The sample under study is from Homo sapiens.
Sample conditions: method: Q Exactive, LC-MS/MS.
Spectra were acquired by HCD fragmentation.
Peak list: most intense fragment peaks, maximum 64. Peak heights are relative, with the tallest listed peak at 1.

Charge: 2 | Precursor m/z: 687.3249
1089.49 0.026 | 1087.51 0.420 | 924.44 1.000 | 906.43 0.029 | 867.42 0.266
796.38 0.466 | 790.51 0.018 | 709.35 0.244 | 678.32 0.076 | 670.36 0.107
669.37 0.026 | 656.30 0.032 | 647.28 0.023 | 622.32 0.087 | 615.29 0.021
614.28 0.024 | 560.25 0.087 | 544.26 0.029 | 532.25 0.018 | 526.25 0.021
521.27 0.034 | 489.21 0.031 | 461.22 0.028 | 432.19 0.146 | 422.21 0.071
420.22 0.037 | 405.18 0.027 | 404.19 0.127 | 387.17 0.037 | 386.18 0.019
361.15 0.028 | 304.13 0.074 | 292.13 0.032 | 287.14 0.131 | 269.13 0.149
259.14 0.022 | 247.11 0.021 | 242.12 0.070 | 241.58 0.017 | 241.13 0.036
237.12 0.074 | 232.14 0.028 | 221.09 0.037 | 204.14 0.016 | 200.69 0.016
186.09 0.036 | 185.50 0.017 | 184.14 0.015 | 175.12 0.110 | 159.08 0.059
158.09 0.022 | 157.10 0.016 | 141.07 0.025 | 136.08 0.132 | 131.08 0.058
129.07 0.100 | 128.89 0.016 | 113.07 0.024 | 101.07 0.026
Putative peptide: GAGTYGASSTTSTGR
Confidence: very strong
Bond coverage: 12 of 14; Species: Homo sapiens
Fragment ions:
1089.49 0.026 (unassigned) | 1087.51 0.420 (y11) | 924.44 1.000 (y10) | 906.43 0.029 (y10-H2O) | 867.42 0.266 (y9)
796.38 0.466 (y8) | 790.51 0.018 (unassigned) | 709.35 0.244 (y7) | 678.32 0.076 (p-H2O++) | 670.36 0.107 (unassigned)
669.37 0.026 (unassigned) | 656.30 0.032 (unassigned) | 647.28 0.023 (b8-H2O) | 622.32 0.087 (y6) | 615.29 0.021 (unassigned)
614.28 0.024 (unassigned) | 560.25 0.087 (b7-H2O) | 544.26 0.029 (y11++) | 532.25 0.018 (unassigned) | 526.25 0.021 (unassigned)
521.27 0.034 (y5) | 489.21 0.031 (b6-H2O) | 461.22 0.028 (unassigned) | 432.19 0.146 (b5-H2O) | 422.21 0.071 (unassigned)
420.22 0.037 (y4) | 405.18 0.027 (unassigned) | 404.19 0.127 (unassigned) | 387.17 0.037 (unassigned) | 386.18 0.019 (unassigned)
361.15 0.028 (unassigned) | 304.13 0.074 (unassigned) | 292.13 0.032 (internal YGA) | 287.14 0.131 (b4) | 269.13 0.149 (b4-H2O)
259.14 0.022 (a4) | 247.11 0.021 (unassigned) | 242.12 0.070 (unassigned) | 241.58 0.017 (unassigned) | 241.13 0.036 (unassigned)
237.12 0.074 (unassigned) | 232.14 0.028 (y2) | 221.09 0.037 (internal YG) | 204.14 0.016 (unassigned) | 200.69 0.016 (unassigned)
186.09 0.036 (b3) | 185.50 0.017 (unassigned) | 184.14 0.015 (unassigned) | 175.12 0.110 (y1) | 159.08 0.059 (internal GT)
158.09 0.022 (a3) | 157.10 0.016 (unassigned) | 141.07 0.025 (internal GT-H2O) | 136.08 0.132 (imm Y) | 131.08 0.058 (internal GT-CO)
129.07 0.100 (b2) | 128.89 0.016 (unassigned) | 113.07 0.024 (unassigned) | 101.07 0.026 (a2)